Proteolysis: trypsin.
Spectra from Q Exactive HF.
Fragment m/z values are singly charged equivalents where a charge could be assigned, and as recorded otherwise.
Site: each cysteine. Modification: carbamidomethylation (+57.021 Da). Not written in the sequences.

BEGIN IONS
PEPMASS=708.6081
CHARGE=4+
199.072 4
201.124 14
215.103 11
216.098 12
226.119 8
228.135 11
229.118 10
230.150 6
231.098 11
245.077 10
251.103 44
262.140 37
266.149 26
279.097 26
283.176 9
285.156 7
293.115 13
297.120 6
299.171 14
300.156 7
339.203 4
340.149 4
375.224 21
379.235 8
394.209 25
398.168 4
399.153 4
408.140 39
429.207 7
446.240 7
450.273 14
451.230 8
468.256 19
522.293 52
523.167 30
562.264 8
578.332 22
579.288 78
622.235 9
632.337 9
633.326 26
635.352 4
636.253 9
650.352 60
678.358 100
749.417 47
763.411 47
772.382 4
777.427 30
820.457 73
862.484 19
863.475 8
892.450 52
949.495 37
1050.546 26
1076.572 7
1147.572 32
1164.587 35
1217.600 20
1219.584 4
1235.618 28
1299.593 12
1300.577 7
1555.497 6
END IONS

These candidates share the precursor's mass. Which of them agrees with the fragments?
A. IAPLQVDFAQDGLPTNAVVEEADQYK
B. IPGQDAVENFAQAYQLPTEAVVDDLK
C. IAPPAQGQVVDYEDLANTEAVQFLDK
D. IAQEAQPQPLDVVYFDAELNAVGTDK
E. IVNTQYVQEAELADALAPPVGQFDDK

Pick C, IAPPAQGQVVDYEDLANTEAVQFLDK.

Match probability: 99%
Assignments: 201.124 -> int. DL-CO, 215.103 -> int. VD, 216.098 -> int. NT, 228.135 -> int. QV, 229.118 -> int. DL, 231.098 -> int. TE, 245.077 -> int. ED, 251.103 -> int. DY-CO, 262.140 -> y2, 266.149 -> int. APP, 279.097 -> int. DY, 285.156 -> int. GQV, 293.115 -> int. YE, 299.171 -> int. LAN, 300.156 -> int. DLA, 375.224 -> y3, 379.235 -> b4, 394.209 -> int. PPAQ, 408.140 -> int. DYE, 446.240 -> int. AVQF, 450.273 -> b5, 451.230 -> int. PPAQG, 522.293 -> y4, 523.167 -> int. DYED, 578.332 -> b6, 579.288 -> int. PPAQGQ, 632.337 -> y5-H2O, 633.326 -> y5-NH3, 635.352 -> b7, 650.352 -> y5, 749.417 -> y6, 763.411 -> b8, 820.457 -> y7, 862.484 -> b9, 949.495 -> y8, 1050.546 -> y9, 1076.572 -> b11, 1147.572 -> y10-NH3, 1164.587 -> y10, 1235.618 -> y11